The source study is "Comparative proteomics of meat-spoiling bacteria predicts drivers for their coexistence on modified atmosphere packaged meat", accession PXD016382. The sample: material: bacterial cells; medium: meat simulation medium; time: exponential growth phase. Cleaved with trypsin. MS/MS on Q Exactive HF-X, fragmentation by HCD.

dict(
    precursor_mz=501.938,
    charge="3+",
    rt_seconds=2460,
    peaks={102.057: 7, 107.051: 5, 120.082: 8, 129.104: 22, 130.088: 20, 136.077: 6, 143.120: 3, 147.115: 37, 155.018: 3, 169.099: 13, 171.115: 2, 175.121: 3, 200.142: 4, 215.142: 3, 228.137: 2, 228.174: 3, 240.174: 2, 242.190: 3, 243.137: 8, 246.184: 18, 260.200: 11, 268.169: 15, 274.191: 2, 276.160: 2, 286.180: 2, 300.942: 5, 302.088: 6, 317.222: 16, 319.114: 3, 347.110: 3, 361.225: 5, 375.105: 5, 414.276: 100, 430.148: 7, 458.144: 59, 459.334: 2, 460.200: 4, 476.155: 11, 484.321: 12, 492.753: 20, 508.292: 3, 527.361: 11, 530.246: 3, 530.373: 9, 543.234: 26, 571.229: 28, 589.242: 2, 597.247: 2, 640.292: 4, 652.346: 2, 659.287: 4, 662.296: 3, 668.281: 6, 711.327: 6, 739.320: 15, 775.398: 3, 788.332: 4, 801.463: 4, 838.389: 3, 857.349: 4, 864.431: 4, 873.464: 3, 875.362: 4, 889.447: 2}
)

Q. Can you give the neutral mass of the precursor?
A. With 1.00728 as the proton mass, (m/z − 1.00728) × 3 = 1502.792 Da.

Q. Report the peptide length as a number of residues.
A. 13 residues in total.

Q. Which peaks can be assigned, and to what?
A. 102.057 imm E; 120.082 imm F; 129.104 y1-H2O; 130.088 y1-NH3; 147.115 y1; 459.334 y4; 530.246 b4; 530.373 y5; 659.287 b5; 788.332 b6; 857.349 b7-H2O; 875.362 b7

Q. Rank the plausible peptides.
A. [Gln->pyro-Glu]-QDRFEESVAAIKK (highly likely)

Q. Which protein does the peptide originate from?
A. Tetratricopeptide repeat protein (CKN69_10445, A0A5F0MC66, Carnobacterium divergens), residues 319 to 331.